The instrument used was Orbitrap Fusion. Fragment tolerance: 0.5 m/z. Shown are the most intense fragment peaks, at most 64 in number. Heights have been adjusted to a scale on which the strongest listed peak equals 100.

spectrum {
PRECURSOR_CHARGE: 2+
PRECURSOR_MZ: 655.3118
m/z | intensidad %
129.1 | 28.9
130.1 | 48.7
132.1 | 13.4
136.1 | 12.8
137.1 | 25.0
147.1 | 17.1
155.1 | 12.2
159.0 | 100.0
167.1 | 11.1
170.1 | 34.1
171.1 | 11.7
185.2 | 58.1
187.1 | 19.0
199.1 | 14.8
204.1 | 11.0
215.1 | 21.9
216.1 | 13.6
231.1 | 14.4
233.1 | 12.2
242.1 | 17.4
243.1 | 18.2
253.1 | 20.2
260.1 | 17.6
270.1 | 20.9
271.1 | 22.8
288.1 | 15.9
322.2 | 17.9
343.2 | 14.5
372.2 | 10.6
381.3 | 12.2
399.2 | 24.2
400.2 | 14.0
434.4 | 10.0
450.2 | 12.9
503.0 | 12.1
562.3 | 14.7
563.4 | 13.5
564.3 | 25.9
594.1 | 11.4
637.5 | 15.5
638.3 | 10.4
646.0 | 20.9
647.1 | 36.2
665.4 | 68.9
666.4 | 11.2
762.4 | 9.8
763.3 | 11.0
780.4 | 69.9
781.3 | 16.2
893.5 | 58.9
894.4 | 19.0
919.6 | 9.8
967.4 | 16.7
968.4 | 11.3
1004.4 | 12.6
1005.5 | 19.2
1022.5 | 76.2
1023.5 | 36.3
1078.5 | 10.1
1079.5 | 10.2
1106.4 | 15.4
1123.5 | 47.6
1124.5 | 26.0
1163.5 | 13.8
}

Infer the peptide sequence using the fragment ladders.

With m/z 655.3118 and charge 2+, the precursor has a neutral mass of 1308.609 Da.

In the y series, reading runs from the C-terminus and begins at water plus a proton (19.018):
y ion 185.2: +166.2 = a gap, left open
y ion 322.2: +137.0 = H
y ion 450.2: +128.0 = K/Q
y ion 564.3: +114.1 = N
y ion 665.4: +101.1 = T
y ion 780.4: +115.0 = D
y ion 893.5: +113.1 = L/I
y ion 1022.5: +129.0 = E
y ion 1123.5: +101.0 = T
Taking the last y ion from MH+ leaves 186.1 = W

These steps get as far as WTELDTN(K/Q)H<gap 166.2>, leaving the gaps open. Each L may be isoleucine.

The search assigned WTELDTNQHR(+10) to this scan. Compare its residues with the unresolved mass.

166.2 Da is R(+10), whose residues add up to 166.109.
Whole peptide: calculated 1308.609 Da, measured 1308.609.

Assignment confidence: 99%
Assignments: 1022.5 y8 | 780.4 y6 | 665.4 y5 | 893.5 y7 | 185.2 y1 | 1123.5 y9 | 1023.5 y8+i | 1124.5 y9+i | 564.3 y4 | 399.2 b3-H2O | 270.1 b2-H2O | 1005.5 y8-NH3 | 894.4 y7+i | 322.2 y2 | 260.1 a2 | 781.3 y6+i | 288.1 b2 | 562.3 y9^2 | 450.2 y3 | 666.4 y5+i | 167.1 y1-H2O | 763.3 y6-NH3 | 762.4 y6-H2O